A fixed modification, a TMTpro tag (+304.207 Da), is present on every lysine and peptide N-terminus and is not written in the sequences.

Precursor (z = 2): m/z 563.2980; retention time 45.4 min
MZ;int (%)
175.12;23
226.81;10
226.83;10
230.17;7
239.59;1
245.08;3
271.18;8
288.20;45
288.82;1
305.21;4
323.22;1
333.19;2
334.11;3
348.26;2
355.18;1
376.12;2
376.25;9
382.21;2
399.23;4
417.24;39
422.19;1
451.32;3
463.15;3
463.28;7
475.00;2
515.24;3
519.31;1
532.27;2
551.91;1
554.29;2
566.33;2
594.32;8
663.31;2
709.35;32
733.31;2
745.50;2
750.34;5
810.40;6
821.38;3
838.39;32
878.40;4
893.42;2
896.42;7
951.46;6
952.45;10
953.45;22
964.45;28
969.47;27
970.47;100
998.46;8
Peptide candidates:
  ASMDELR: 99%
Mods: only the fixed ones; Elemental formula: C40[13C]7H81N11[15N]2O16S; Theoretical neutral mass: 1124.5820 Da; Precursor error: -0.5 ppm; Explained intensity: 48%; Cleavages seen: 6 of 6; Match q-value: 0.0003; Residues the ladder does not order: none
Identified fragments: {"y1": 175.12, "y2": 288.20, "y3": 417.24, "y4": 532.27, "y5": 663.31, "y6": 750.34, "b1": 376.25, "b2": 463.28, "b3": 594.32, "b4": 709.35, "b5": 838.39, "y2-NH3": 271.18, "y3-H2O": 399.23, "y4-NH3": 515.24, "y6-NH3": 733.31, "a1": 348.26, "a3": 566.33, "a5": 810.40, "prec-H2O^2+": 554.29, "int DE": 245.08, "int SMD": 334.11, "int MDE": 376.12, "int SMDE": 463.15, "tag ion": 305.21}

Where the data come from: Protein cleavage by trypsin. The instrument in this experiment was Orbitrap Fusion Lumos.